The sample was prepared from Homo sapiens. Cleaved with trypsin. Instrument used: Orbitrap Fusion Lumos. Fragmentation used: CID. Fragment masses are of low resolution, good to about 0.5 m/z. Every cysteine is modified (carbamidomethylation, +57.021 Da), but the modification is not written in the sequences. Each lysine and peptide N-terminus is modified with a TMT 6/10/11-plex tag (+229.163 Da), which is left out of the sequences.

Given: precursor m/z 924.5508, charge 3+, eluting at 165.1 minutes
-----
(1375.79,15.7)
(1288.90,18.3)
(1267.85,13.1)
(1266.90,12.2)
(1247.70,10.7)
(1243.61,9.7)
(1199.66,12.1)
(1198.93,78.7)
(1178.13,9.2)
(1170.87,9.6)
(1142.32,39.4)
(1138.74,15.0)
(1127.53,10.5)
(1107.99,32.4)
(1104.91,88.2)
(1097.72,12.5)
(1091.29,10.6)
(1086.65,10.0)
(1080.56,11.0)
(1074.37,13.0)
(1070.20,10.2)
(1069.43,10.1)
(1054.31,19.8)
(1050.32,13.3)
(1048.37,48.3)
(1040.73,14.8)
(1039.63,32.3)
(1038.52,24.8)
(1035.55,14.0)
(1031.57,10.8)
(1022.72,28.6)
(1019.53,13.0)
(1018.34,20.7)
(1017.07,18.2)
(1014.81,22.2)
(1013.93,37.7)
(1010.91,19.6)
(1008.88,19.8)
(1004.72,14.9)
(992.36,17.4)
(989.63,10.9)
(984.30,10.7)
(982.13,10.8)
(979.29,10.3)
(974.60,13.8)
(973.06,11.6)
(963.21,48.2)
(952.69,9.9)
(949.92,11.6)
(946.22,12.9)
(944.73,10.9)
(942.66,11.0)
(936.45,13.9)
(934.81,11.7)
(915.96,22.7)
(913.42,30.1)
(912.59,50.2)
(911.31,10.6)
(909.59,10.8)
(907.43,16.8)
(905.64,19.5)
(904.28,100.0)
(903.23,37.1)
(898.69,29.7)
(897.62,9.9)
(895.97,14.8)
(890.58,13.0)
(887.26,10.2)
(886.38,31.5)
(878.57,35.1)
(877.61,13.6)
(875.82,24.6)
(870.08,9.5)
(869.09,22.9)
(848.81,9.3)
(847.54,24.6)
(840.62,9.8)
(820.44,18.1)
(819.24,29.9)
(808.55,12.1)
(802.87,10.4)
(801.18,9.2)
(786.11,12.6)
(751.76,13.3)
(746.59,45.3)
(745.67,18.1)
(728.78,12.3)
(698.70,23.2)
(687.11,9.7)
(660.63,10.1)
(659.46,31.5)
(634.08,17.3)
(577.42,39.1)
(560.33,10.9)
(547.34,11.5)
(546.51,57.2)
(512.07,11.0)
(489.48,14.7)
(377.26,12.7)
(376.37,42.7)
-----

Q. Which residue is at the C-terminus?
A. K = lysine.

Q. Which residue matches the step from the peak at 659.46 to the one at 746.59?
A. The residue matching the gap of 87.13 is serine (S), residue mass 87.03.

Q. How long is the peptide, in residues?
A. 22 residues in total.

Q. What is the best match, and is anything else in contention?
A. DVALVLTVLLEEETLGTSLGLK 99%

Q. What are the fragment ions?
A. y1 at 376.37, y1 13C at 377.26, y2 at 489.48, y3 at 546.51, y3 13C at 547.34, y4 at 659.46, y4 13C at 660.63, b11^2 at 698.70, y5 at 746.59, b6 at 840.62, y6 at 847.54, b15^2 at 934.81, b16^2 at 963.21, b17^2 at 1013.93, b8-H2O at 1022.72, b18-H2O^2 at 1048.37, b19-H2O^2 at 1104.91, b20^2 at 1142.32, b21^2 at 1198.93, y10 at 1247.70, b10 at 1266.90

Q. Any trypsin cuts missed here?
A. None present.